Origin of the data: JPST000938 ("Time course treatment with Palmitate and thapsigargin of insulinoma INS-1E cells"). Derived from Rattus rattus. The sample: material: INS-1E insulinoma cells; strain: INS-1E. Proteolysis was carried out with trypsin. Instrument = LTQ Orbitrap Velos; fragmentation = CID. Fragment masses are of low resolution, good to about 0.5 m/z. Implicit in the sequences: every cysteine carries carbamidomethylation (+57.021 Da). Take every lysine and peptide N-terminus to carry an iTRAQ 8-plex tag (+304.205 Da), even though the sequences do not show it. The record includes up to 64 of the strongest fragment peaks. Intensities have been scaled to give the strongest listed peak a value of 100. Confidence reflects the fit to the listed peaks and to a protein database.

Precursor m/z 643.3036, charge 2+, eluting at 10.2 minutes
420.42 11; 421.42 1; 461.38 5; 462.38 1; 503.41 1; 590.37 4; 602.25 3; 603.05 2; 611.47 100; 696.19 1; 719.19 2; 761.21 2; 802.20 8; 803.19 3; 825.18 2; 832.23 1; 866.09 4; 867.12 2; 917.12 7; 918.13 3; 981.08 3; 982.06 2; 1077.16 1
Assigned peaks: y4 at 461.38, y5 at 590.37, y7 at 866.09, b1 at 420.42, b4 at 825.18, b1 M+1 at 421.42, y4 M+1 at 462.38, y7 M+1 at 867.12
Potential peptides:
1. DM(+15.99)EEASQR, probability 90%
Mods: oxidation on M2
Molecular formula: C43[13C]7H84N15[15N]O21S
Share of listed intensity explained: 17%
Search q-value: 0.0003
From protein: Cyclin-dependent kinase inhibitor 1B (Cdkn1b, A0ABK0LCD0)
Protein positions: 66-73
Precursor neutral mass: 1284.593 Da
Stretches of unproven order: M2-E3, A5-R8